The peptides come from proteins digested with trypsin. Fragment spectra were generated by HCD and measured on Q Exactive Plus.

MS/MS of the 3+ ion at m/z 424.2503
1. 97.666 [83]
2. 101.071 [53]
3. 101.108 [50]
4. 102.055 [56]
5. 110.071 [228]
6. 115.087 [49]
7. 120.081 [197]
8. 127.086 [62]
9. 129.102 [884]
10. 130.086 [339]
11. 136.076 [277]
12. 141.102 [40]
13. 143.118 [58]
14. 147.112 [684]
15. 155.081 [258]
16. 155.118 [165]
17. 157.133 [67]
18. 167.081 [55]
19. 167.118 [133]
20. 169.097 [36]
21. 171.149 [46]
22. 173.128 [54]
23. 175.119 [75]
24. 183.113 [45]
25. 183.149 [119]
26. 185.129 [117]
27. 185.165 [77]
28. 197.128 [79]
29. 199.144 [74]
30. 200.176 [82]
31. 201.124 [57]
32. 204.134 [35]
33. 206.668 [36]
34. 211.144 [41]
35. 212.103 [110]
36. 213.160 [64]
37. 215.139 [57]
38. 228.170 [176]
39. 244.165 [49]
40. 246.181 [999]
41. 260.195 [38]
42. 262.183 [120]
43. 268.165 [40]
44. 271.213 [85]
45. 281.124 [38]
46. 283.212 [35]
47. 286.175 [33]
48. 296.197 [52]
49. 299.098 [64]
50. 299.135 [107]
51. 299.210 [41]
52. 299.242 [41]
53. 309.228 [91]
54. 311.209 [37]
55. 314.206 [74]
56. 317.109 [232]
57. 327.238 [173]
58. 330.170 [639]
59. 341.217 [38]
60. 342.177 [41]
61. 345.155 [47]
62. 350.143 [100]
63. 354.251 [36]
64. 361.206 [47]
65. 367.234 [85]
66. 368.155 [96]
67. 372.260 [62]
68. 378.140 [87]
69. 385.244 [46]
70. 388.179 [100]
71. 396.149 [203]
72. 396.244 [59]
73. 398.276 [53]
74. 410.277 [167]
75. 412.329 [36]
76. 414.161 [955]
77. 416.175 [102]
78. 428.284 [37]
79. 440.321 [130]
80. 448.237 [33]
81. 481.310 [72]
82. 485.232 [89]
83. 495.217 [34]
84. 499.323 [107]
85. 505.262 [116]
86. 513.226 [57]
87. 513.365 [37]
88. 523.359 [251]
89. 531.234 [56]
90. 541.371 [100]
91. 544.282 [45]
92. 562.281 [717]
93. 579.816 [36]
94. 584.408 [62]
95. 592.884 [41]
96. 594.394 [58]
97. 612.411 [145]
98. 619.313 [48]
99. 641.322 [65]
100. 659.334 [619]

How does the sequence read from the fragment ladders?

The neutral mass of the precursor (m/z 424.2503, 3+) is 1269.729 Da.

The y ladder begins at 19.018 (water plus a proton) and is read from the C-terminus:
y1 147.112: +128.094 = K
y2 246.181: +99.069 = V
y3 361.206: +115.025 = D
y4 448.237: +87.031 = S
y5 505.262: +57.025 = G
y6 562.281: +57.019 = G
y7 659.334: +97.053 = P
Subtract the last y ion from the whole peptide (MH+): 611.40 = residues left unassigned

b fragments, read from the N-terminus, starting with one proton (1.007):
b2 228.170: +227.163 = maybe K + V; order not shown
b3 327.238: +99.068 = V
b4 440.321: +113.083 = L/I
b5 541.371: +101.050 = T
b6 612.411: +71.040 = A

Putting the steps together: (227.163 Da)VLTAPGGSDVK. This is not a full sequence. Read L as L or I.

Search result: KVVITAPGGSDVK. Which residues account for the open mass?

227.163 Da is KV, whose residues add up to 227.163.
Total: 1269.729 Da calculated, 1269.729 Da from the precursor.

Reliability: firm, 99%
Assigned peaks: 101.108 [a1] | 127.086 [int PG-CO] | 129.102 [y1-H2O] | 130.086 [y1-NH3] | 141.102 [int AP-CO] | 147.112 [y1] | 155.081 [int PG] | 155.118 [b3-H2O++] | 169.097 [int AP] | 171.149 [int VV-CO] | 185.165 [int VI-CO] | 197.128 [int IT-H2O] | 199.144 [int VV] | 200.176 [a2] | 211.144 [b2-NH3] | 212.103 [int PGG] | 213.160 [int VI] | 215.139 [int IT] | 228.170 [b2] | 246.181 [y2] | 262.183 [b5-H2O++] | 268.165 [int ITA-H2O] | 286.175 [int ITA] | 296.197 [int VIT-H2O] | 299.135 [int PGGS] | 299.242 [a3] | 309.228 [b3-H2O] | 314.206 [int VIT] | 317.109 [int GGSD] | 327.238 [b3] | 330.170 [y7++] | 361.206 [y3] | 385.244 [int VITA] | 412.329 [a4] | 414.161 [int PGGSD] | 440.321 [b4] | 448.237 [y4] | 505.262 [y5] | 513.226 [int PGGSDV] | 523.359 [b5-H2O] | 541.371 [b5] | 562.281 [y6] | 584.408 [a6] | 594.394 [b6-H2O] | 612.411 [b6] | 641.322 [y7-H2O] | 659.334 [y7]